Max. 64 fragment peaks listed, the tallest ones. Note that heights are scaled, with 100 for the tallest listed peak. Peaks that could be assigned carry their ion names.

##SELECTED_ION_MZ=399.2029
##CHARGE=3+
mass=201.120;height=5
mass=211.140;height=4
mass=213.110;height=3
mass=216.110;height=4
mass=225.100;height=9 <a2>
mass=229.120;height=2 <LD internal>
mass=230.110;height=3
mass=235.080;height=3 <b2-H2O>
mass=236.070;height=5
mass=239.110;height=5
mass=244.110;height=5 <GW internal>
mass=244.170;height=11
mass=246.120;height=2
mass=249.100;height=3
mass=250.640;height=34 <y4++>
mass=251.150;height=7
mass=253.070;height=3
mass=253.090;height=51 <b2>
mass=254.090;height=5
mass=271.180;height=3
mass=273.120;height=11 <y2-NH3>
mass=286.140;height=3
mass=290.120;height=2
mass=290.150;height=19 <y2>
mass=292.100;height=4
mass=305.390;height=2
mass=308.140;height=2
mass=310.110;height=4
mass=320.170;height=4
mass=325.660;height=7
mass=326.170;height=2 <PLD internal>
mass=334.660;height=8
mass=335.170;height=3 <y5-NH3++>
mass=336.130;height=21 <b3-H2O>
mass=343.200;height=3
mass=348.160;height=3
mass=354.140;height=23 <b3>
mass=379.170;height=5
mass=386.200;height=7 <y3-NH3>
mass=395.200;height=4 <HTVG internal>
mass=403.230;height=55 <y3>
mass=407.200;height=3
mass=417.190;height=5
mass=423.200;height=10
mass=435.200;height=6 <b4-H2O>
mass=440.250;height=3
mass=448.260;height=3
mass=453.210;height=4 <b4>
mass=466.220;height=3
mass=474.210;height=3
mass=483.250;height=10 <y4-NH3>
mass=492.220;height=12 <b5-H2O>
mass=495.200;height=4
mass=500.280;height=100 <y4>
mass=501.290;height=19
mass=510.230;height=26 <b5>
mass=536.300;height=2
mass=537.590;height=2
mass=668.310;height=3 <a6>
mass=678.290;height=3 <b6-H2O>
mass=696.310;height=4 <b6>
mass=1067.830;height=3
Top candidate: DHTVGWPLDR, probability 90%
Intensity explained: 71% | Bonds covered: 7 of 9 | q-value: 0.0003 | Source protein: Electron transfer flavoprotein-ubiquinone oxidoreductase, mitochondrial (Etfdh, Q6UPE1) | Measured neutral mass: 1194.587 Da | Termini: one end was not made by the enzyme | Order not fixed by the main ion series: D1-H2, D9-R10

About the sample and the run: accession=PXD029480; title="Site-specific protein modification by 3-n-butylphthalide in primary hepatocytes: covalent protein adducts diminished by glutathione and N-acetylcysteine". The sample analysed here came from Rattus norvegicus. Proteins were cut into peptides with trypsin. Mass spectrometer used: Q Exactive HF-X.